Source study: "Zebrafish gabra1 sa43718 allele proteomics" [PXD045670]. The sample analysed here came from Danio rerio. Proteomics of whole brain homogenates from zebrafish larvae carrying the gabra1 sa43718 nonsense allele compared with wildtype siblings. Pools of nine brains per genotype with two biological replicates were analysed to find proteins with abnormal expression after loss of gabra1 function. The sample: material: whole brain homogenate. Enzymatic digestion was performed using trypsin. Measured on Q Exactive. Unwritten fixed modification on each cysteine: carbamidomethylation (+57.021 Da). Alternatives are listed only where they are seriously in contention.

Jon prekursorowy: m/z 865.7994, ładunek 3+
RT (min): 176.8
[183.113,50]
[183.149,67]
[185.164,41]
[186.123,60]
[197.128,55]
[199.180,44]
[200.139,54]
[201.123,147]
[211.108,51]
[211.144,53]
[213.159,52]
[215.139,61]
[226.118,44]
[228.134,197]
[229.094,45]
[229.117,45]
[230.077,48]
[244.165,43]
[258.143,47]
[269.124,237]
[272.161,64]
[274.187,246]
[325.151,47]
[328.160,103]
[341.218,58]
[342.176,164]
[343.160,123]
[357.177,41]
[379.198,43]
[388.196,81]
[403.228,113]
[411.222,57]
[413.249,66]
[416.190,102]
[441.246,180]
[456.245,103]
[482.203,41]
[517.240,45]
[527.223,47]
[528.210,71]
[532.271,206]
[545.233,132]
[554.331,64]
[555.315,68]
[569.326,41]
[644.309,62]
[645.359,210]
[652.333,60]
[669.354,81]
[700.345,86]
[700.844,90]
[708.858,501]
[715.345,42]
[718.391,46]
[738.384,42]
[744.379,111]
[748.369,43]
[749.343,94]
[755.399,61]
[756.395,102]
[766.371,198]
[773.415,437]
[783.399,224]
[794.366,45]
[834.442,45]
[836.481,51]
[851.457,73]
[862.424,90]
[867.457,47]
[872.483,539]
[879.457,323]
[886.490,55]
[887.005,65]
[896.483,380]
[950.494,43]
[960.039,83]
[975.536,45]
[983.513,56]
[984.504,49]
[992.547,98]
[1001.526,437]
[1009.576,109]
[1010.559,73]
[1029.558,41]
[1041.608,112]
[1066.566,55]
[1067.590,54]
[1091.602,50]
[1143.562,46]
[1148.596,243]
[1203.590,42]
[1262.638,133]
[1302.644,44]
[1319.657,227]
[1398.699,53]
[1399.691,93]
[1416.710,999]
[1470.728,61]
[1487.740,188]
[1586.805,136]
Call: INNVIDNLIVAPGNFEVQIEEVR [99%]
Formula: C115H187N31O37
Monoisotopic mass: 2594.3704 Da
Precursor error: +2.3 ppm
Matched intensity: 78%
Bond coverage: 20 of 22
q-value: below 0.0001
Protein: Interleukin enhancer-binding factor 2 homolog (ilf2, Q6NZ06)
Taxon: Danio rerio
Neutral mass: 2594.376 Da
Residues the ladder does not order: I1-N2, V22-R23
Fragment assignments:
274.187 y2
403.228 y3
532.271 y4
645.359 y5
773.415 y6
872.483 y7
1001.526 y8
1148.596 y9
1262.638 y10
1319.657 y11
1416.710 y12
708.858 y12++
1487.740 y13
744.379 y13++
1586.805 y14
228.134 b2
342.176 b3
441.246 b4
554.331 b5
669.354 b6
783.399 b7
896.483 b8
1009.576 b9
755.399 y6-H2O
756.395 y6-NH3
983.513 y8-H2O
984.504 y8-NH3
1398.699 y12-H2O
1399.691 y12-NH3
700.345 y12-NH3++
1470.728 y13-NH3
211.108 b2-NH3
325.151 b3-NH3
652.333 b6-NH3
766.371 b7-NH3
879.457 b8-NH3
992.547 b9-NH3
1091.602 b10-NH3
200.139 a2
413.249 a4
185.164 int(VI-CO)
201.123 int(ID-CO)
213.159 int(VI)
226.118 int(APG)
229.094 int(NN)
229.117 int(ID)
230.077 int(DN)
269.124 int(PGN)
328.160 int(NNV)
341.218 int(NLI)
343.160 int(IDN)
357.177 int(EVQ)
416.190 int(PGNF)
456.245 int(IDNL)
545.233 int(PGNFE)
700.844 y12-NH3++ 13C